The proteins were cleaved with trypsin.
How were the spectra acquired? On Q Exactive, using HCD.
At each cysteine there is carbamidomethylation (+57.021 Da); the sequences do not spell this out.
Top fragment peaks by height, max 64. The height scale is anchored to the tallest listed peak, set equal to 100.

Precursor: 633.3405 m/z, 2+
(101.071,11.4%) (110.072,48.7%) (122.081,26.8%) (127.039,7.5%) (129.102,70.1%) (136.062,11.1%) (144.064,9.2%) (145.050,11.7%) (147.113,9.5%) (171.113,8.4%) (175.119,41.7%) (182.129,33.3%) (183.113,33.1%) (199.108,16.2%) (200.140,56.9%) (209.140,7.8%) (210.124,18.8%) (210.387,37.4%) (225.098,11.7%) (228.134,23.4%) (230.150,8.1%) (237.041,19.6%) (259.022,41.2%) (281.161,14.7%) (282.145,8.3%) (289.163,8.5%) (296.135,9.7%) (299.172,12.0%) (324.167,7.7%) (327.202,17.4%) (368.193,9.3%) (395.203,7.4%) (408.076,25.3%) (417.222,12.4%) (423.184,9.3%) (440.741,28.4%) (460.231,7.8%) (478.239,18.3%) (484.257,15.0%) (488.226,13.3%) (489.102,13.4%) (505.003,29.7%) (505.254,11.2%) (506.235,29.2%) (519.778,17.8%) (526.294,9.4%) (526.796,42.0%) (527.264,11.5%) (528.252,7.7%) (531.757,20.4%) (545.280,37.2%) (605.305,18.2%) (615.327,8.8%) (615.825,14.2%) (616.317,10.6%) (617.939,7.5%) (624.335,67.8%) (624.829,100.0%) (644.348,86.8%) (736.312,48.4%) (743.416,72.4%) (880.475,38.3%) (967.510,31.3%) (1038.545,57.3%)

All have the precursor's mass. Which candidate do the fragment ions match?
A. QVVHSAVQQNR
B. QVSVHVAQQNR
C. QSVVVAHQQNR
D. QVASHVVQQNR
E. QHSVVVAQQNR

D: QVASHVVQQNR.

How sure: near certain, 99%
Peak annotations: 624.83 [parent-NH3^2] | 644.35 [y(5)] | 743.42 [y(6)] | 624.34 [parent-H2O^2] | 1038.55 [y(9)] | 200.14 [a(2)] | 110.07 [immonium H] | 175.12 [y(1)] | 880.48 [y(7)] | 545.28 [y(4)] | 967.51 [y(8)] | 506.24 [b(5)-NH3] | 440.74 [y(7)^2] | 228.13 [b(2)] | 210.12 [b(2)-H2O] | 605.31 [b(6)-NH3] | 519.78 [y(9)^2] | 327.20 [internal VVQ] | 484.26 [y(8)^2] | 281.16 [b(3)-H2O] | 417.22 [y(3)] | 299.17 [b(3)] | 225.10 [internal SH] | 101.07 [a(1)] | 505.25 [b(5)-H2O] | 296.14 [internal ASH] | 368.19 [b(4)-H2O] | 289.16 [y(2)] | 171.11 [internal VA] | 282.15 [b(3)-NH3] | 324.17 [internal SHV] | 528.25 [y(4)-NH3] | 395.20 [internal VASH]